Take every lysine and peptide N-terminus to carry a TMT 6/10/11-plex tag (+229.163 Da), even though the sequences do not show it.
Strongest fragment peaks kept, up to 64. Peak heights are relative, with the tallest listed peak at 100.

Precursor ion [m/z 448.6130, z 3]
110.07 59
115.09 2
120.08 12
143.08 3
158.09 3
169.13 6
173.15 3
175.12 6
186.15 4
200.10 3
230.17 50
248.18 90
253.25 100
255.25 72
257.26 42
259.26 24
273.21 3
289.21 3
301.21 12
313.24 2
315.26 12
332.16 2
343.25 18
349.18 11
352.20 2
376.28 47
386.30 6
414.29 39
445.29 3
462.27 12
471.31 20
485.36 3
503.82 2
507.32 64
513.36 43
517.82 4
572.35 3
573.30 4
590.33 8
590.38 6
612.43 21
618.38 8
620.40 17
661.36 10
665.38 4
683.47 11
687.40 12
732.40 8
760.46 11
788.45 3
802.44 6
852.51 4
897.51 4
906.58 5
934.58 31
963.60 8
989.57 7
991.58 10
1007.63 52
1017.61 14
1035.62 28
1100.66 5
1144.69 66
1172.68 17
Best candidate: AIVVAAQLSSR [0.99]
Calculated mass: 1342.8135 Da
Precursor mass error: +2.7 ppm
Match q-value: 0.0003
Residues whose order the peaks leave open: none
Annotation: 230.17 is tag ion; 513.36 is b3; 414.29 is b2; 612.43 is b4; 301.21 is b1; 462.27 is y4; 349.18 is y3; 683.47 is b5; 661.36 is y6; 590.33 is y5; 732.40 is y7; 175.12 is y1; 386.30 is a2; 573.30 is y5-NH3; 158.09 is y1-NH3; 485.36 is a3; 273.21 is a1; 332.16 is y3-NH3

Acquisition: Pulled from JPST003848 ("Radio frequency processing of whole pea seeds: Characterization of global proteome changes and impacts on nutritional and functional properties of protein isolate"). Species: Lathyrus oleraceus subsp. oleraceus. The proteins had been digested by trypsin. Mass spectrometer: Q Exactive.